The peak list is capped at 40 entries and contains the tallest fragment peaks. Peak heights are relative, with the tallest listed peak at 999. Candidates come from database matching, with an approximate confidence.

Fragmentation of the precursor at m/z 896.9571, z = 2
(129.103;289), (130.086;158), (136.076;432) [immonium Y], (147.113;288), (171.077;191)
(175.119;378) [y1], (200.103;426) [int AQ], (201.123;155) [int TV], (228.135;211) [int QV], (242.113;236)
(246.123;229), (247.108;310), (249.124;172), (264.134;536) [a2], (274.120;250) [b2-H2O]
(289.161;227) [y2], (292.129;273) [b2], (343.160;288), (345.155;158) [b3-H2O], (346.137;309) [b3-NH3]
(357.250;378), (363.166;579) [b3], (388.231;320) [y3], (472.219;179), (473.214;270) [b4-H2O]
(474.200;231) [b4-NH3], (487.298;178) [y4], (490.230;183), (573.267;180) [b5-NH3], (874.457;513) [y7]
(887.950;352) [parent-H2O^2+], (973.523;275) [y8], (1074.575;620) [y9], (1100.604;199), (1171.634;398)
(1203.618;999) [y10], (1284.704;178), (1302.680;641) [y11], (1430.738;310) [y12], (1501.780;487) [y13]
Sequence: QYAQVETVC(cam)NLVVNR
Conf.: high, 99%
Alternatives: none in contention
Chemical formula: C76H125N23O25S
Precursor error: +3.3 ppm
Protein match: Lysozyme-like protein 2 (lys-2, O62416)
Residues: 233-247
Organism: Caenorhabditis elegans
Neutral mass: 1791.900 Da
Order taken from the database: Q1-Y2, C9-L11

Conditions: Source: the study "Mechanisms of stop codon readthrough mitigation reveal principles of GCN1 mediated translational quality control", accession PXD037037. The study covers Caenorhabditis elegans and Homo sapiens. Cleaved with trypsin. Data were collected with HCD fragmentation on Q Exactive HF.